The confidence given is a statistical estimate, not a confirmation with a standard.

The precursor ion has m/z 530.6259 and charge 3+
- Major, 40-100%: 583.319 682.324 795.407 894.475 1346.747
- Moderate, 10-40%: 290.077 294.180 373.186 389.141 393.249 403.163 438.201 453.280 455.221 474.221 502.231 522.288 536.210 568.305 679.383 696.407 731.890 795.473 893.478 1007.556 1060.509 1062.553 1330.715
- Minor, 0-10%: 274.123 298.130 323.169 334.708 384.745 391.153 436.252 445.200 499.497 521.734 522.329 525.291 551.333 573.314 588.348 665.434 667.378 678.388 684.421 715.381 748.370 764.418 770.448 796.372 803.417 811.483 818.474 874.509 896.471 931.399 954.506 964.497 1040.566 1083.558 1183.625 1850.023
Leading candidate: KDPNKLVLC(cam)EVFK
Match probability: 99%
Modified residues: carbamidomethylation on C9 | Calculated monoisotopic mass: 1588.8647 Da | Mass error: -5.5 ppm | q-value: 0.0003 | Source protein: Glutamine synthetase (Glul, P15105) | Protein positions: 91-103 | Organism: Mus musculus | Measured neutral mass: 1588.856 Da | Order not fixed by the main ion series: K1-D2, P3-N4, F12-K13
Ion assignments: y2 = 294.180; y3 = 393.249; y4 = 522.288; y5 = 682.324; y6 = 795.407; y7 = 894.475; y8 = 1007.556; y11 = 1346.747; b4 = 455.221; b5 = 583.319; b6 = 696.407; b7 = 795.473; b3-H2O = 323.169; b4-NH3 = 438.201; b6-H2O = 678.388; b6-NH3 = 679.383; LC(cam) internal = 274.123; LC(cam)E internal = 403.163; PNKL internal = 453.280; VLC(cam)E internal = 502.231; PNKLVL internal = 665.434

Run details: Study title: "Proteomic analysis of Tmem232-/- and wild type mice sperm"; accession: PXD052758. organism=Mus musculus. Sperm lysed in 8 M urea with protease inhibitors, sonicated, BCA-quantified, trypsin-digested, TMT-labelled; UPLC coupled to timsTOF Pro; MaxQuant search against UniProt mouse. Conditions of this sample: material: sperm from caudal epididymis; time: 8 weeks old; multiplexed genotypes: Tmem232 knockout and wild type. Digestion was done with trypsin. Data acquired on timsTOF Pro. Where isotope peaks gave a fragment's charge, it was converted to its singly charged m/z.